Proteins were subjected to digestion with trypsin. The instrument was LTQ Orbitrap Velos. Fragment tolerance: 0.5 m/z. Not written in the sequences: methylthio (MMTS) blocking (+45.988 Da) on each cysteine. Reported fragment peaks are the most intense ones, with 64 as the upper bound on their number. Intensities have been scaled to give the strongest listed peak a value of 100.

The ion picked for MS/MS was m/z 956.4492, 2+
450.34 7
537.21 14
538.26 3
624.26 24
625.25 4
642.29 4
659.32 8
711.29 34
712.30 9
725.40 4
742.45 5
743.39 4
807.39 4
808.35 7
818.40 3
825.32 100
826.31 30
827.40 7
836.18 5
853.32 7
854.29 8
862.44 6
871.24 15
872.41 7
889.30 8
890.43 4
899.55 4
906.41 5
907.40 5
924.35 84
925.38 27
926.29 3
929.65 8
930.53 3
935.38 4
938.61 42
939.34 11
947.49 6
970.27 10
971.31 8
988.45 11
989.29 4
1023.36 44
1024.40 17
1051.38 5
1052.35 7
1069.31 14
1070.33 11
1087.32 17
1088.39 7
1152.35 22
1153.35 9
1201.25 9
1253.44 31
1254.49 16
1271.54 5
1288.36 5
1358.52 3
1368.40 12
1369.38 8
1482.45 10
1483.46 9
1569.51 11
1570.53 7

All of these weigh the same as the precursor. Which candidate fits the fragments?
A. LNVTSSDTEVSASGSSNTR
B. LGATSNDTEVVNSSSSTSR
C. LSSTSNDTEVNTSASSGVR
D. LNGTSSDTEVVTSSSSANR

Best fit: B

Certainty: confident
Peaks accounted for: 450.34: y4, 537.21: y5, 538.26: y5 iso1, 624.26: y6, 625.25: y6 iso1, 642.29: b7-NH3, 659.32: b7, 711.29: y7, 712.30: y7 iso1, 808.35: y8-NH3, 825.32: y8, 826.31: y8 iso1, 871.24: b9-H2O or y17²⁺, 889.30: b9, 890.43: b9 iso1, 906.41: y9-H2O, 907.40: y9-NH3, 924.35: y9, 925.38: y9 iso1, 947.49: parent-H2O²⁺, 970.27: b10-H2O, 988.45: b10, 989.29: b10 iso1, 1023.36: y10, 1024.40: y10 iso1, 1069.31: b11-H2O, 1087.32: b11, 1088.39: b11 iso1, 1152.35: y11, 1153.35: y11 iso1, 1201.25: b12, 1253.44: y12, 1254.49: y12 iso1, 1271.54: b13-NH3, 1288.36: b13, 1358.52: b14-NH3, 1368.40: y13, 1369.38: y13 iso1, 1482.45: y14, 1483.46: y14 iso1, 1569.51: y15, 1570.53: y15 iso1